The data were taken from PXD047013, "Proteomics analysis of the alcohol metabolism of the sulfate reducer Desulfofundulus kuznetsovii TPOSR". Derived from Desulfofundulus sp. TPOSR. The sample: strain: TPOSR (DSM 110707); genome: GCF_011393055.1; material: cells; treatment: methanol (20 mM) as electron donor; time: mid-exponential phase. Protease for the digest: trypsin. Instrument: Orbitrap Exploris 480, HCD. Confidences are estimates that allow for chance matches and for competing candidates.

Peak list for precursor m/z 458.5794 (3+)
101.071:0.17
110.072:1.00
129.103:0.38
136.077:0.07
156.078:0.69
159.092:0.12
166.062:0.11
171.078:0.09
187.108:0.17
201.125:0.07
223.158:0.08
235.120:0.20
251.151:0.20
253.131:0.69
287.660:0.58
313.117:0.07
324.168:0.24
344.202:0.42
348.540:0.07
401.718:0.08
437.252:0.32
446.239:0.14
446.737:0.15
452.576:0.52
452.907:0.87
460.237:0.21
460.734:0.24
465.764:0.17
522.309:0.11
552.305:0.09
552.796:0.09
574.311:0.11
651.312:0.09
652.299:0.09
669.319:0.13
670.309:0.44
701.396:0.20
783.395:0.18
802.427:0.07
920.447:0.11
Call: QSDLKDIHIAPH (99%)
Modified residues: none; Formula: C60H96N18O19; Calculated mass: 1372.7099 Da; Precursor error: +4.7 ppm; Matched intensity: 82%; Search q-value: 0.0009; Protein: Putative serine protein kinase, PrkA (SAMN02745219_03003, A0A1M6KYX5); Position in protein: 51-62; Cleavage: one end was not made by the enzyme; Order taken from the database: Q1-D3
Identified fragments: a1 (101.071), H immonium (110.072), y1 (156.078), int IH-CO (223.158), y2-H2O (235.120), int IH (251.151), y2 (253.131), y5++ (287.660), b3-H2O (313.117), y3 (324.168), y6++ (344.202), y9+++ (348.540), y7++ (401.718), y4 (437.252), parent-H2O+++ (452.576), parent-NH3+++ (452.907), b8-H2O++ (460.237), b8-NH3++ (460.734), y8++ (465.764), y9++ (522.309), b10-NH3++ (552.796), y5 (574.311), b6-H2O (669.319), b6-NH3 (670.309), b7-NH3 (783.395), y7 (802.427), b8-NH3 (920.447)